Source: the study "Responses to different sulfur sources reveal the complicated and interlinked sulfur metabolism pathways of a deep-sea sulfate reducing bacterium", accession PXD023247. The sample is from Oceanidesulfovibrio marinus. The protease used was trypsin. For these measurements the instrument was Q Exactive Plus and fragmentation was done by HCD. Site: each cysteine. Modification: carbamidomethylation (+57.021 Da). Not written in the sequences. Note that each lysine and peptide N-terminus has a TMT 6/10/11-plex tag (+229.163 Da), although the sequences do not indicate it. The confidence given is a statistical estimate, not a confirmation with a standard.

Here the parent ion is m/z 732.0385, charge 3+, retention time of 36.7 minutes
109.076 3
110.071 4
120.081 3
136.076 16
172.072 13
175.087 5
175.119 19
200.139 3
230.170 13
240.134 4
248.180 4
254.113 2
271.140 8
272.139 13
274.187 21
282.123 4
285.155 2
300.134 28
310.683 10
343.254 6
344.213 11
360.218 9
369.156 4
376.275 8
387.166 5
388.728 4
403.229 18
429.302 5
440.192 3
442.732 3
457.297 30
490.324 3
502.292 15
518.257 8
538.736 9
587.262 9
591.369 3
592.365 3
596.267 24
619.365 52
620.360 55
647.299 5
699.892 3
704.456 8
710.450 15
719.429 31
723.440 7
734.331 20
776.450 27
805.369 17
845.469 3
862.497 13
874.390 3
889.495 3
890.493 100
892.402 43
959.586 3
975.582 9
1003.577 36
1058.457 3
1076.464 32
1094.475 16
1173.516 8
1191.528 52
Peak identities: 136.076: immonium Y, 172.072: internal-GN, 175.119: y1, 230.170: tag ion, 271.140: internal-VGN, 272.139: internal-PW(+15.99)-28, 274.187: y2, 285.155: internal-GNL, 300.134: internal-PW(+15.99), 344.213: b1, 369.156: internal-PW(+15.99)S-18, 387.166: internal-PW(+15.99)S, 403.229: y3, 429.302: a2, 457.297: b2, 518.257: y4, 538.736: y9-18^2+, 587.262: y10-18^2+, 592.365: a3, 596.267: y10^2+, 620.360: b3, 647.299: y5, 719.429: b4, 734.331: y6, 776.450: b5, 805.369: y7, 862.497: a6, 874.390: y8-18, 890.493: b6, 892.402: y8, 975.582: a7, 1003.577: b7, 1076.464: y9-18, 1094.475: y9, 1173.516: y10-18, 1191.528: y10
Rank 1: NIYVGNLPW(+15.99)SASEDEVR (90%)
Mass error: +1.4 ppm | Explained intensity: 79%